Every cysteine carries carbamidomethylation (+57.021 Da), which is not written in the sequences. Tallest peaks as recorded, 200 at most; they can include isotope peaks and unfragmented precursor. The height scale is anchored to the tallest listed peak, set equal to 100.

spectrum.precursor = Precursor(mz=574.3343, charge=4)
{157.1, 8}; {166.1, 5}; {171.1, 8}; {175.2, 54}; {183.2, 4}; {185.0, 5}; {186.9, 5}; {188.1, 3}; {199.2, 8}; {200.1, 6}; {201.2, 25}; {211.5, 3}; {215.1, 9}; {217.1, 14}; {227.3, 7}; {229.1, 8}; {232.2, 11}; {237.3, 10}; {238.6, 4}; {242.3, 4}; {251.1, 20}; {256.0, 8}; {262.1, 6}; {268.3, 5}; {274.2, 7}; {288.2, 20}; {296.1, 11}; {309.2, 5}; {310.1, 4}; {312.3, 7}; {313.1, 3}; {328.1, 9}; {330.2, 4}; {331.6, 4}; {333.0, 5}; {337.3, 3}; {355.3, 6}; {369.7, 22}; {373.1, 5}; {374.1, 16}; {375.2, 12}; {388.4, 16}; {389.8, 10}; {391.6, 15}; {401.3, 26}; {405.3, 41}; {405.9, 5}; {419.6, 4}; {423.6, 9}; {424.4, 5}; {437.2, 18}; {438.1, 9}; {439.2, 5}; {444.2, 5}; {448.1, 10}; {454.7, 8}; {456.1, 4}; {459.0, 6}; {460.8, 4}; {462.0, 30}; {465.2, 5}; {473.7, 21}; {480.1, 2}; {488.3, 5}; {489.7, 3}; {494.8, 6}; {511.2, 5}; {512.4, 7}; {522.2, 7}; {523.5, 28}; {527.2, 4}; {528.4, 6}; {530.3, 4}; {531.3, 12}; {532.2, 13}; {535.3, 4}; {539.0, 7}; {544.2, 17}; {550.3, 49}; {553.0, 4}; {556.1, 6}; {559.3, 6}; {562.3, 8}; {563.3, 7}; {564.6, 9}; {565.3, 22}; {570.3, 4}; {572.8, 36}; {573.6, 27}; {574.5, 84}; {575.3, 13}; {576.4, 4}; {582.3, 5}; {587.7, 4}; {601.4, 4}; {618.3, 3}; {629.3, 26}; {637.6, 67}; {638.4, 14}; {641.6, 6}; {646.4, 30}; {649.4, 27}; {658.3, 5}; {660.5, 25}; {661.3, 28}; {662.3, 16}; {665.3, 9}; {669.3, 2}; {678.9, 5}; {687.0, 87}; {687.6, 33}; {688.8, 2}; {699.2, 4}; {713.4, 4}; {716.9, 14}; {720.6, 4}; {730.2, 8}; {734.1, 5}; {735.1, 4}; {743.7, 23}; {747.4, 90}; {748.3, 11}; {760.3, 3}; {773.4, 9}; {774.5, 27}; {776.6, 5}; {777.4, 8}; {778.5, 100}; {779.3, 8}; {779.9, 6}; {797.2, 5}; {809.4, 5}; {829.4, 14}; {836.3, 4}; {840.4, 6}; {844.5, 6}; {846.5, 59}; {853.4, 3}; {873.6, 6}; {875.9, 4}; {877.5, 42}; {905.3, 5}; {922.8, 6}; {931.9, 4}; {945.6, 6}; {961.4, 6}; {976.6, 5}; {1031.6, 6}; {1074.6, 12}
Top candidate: FPKLHDAIVEVVTCLLRKR
Conf.: 99%
Also possible: n/a
PTMs: only the fixed ones
Formula: C104H176N30O26S
Calculated monoisotopic mass: 2293.3093 Da
Protein's organism: Homo sapiens
Fragment matches:
175.2,y1
523.5,y8²⁺
637.6,y10²⁺
687.0,y11²⁺
743.7,y12²⁺
1074.6,y18²⁺
369.7,b6²⁺
809.4,b7
405.3,b7²⁺
462.0,b8²⁺
217.1,a2

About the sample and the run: The sample under study is from Homo sapiens. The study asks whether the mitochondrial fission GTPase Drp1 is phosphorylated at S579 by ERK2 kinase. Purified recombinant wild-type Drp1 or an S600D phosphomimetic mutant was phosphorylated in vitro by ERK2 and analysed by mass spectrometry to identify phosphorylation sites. Measurements were performed with Orbitrap Fusion as the instrument. Expect fragment mass errors of up to 0.5 m/z.